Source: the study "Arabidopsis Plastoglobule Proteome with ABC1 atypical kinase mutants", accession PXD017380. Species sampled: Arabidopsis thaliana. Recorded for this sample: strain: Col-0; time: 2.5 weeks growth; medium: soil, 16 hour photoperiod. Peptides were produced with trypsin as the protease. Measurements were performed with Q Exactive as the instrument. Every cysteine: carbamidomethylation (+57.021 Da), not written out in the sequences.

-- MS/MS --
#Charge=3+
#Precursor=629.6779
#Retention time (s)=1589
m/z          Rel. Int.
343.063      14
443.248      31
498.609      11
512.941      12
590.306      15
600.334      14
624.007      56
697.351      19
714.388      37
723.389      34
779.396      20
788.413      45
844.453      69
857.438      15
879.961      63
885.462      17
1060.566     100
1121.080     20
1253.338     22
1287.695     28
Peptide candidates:
1. KALESANLGGDKLNTIDK: 0.90
Error: +0.5 ppm
Matched intensity: 71%
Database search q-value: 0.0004
Annotated peaks:
* 590.306 = y5+
* 1060.566 = y10+
* 1287.695 = y12+
* 723.389 = y14++
* 844.453 = y16++
* 879.961 = y17++
* 600.334 = b6+
* 714.388 = b7+
* 779.396 = y15-NH3++
* 697.351 = b7-NH3+
* 624.007 = precursor-NH3+++